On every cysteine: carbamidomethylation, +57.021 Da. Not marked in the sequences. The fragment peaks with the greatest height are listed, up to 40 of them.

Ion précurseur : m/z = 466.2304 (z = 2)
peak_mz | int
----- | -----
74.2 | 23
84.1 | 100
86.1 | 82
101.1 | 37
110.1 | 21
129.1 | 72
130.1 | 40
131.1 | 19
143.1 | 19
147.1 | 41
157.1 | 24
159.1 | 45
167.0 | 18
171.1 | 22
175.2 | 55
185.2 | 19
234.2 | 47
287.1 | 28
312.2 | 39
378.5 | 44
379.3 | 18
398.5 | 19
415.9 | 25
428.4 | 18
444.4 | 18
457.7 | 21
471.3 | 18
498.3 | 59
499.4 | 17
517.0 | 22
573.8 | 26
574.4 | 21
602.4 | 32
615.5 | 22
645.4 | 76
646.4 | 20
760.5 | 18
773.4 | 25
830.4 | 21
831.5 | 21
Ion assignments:
- y1 +R, 175.2
- y2 +H, 312.2
- y3 +W, 498.3
- y4 +F, 645.4
- y5 +Q, 773.4
- y6 +G, 830.4
- y6 2+, 415.9
- b3 +TGQ, 287.1
- y1-H2O, 157.1
- a1, 74.2
- imm. H, 110.1
- y3 M+1, 499.4
- y4 M+1, 646.4
Possible identities:
- TGQFWHR (99%)
Mods: none | Chemical formula: C43H58N14O10 | Precursor mass error: +0.2 ppm | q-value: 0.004 | Protein: Lectin family protein (TGME49_258950, S8F149) | Residues: 211-217

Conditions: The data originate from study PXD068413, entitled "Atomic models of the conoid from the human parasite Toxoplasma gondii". Sample: Toxoplasma gondii. Protease for the digest: trypsin. The instrument in this experiment was Orbitrap Eclipse. The fragment scans are low resolution (about ±0.5 m/z).